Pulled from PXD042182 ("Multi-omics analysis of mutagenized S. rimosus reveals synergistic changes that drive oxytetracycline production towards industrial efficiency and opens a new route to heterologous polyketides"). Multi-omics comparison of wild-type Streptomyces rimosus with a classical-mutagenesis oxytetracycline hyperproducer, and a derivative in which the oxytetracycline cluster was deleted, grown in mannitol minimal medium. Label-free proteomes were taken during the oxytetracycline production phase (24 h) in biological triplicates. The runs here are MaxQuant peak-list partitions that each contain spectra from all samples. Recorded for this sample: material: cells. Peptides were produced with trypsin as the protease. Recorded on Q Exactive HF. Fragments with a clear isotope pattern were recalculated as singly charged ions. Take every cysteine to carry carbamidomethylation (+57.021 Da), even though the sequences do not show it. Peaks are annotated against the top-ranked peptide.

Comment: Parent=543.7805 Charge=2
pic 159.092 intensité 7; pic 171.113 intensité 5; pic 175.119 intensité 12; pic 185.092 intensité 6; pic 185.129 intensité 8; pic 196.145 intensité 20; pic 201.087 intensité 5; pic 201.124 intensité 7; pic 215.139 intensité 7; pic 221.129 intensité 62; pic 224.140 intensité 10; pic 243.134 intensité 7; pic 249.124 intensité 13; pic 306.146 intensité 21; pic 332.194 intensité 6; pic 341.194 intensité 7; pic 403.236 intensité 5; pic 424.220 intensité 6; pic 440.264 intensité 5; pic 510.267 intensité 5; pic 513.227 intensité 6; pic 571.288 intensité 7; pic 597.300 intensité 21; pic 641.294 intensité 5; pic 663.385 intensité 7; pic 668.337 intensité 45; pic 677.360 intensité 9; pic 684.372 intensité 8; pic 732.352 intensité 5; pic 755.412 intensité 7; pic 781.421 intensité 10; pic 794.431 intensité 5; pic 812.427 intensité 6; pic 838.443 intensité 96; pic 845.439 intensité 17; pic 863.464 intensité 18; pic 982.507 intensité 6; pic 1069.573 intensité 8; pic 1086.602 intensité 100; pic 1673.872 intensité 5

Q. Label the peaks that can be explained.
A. y1 +R at 175.119, y4 +YAT at 510.267, y5 +S at 597.300, y6 +A at 668.337, y7 +L at 781.421, y8 +G at 838.443, b2 +TF at 249.124, b3 +G at 306.146, a2 at 221.129, internal-GL at 171.113, internal-LA at 185.129

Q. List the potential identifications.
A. TFGLASYATR
Posterior probability: 99%
Alternative assignments: none in contention

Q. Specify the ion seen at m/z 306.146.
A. m/z 306.146 is labelled b3, which refers to the first 3 residues (TFG), charge 1+.

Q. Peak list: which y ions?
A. y1, y4, y5, y6, y7 and y8.

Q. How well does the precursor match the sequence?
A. Calculated m/z 543.7826 implies an error of -3.8 ppm.

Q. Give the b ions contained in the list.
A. b2 and b3.